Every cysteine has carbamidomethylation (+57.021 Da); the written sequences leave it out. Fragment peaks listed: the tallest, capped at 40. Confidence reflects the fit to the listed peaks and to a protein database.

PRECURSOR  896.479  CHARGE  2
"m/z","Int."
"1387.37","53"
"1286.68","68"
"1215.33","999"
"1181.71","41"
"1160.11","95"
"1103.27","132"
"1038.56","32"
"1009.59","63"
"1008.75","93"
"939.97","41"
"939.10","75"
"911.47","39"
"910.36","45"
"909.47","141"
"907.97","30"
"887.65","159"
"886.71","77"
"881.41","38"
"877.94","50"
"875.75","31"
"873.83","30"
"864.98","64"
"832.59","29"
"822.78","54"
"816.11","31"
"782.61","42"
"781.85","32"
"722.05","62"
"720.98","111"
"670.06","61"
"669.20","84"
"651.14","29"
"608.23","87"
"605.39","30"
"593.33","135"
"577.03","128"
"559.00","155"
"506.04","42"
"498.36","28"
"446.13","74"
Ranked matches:
1) LGYATAPPIIM[Oxidation]EQMIK - 0.65
2) LGYATAPPIIMEQM[Oxidation]IK - 0.25
The doubt is over which residue is modified.
Protein: Aminotransferase (C8U37_103100, A0A2T5IPG3)
Assigned peaks for the leading candidate: 1215.33 -> y10 | 608.23 -> y10^2+ | 1387.37 -> y12 | 506.04 -> b5 | 577.03 -> b6 | 720.98 -> y13-H2O^2+ | 559.00 -> b6-H2O

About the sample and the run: Species: Trichococcus patagoniensis. The digestion used trypsin. Precursors were fragmented using CID; instrument: LTQ Orbitrap. MS2 resolution: low (0.5 m/z tolerance).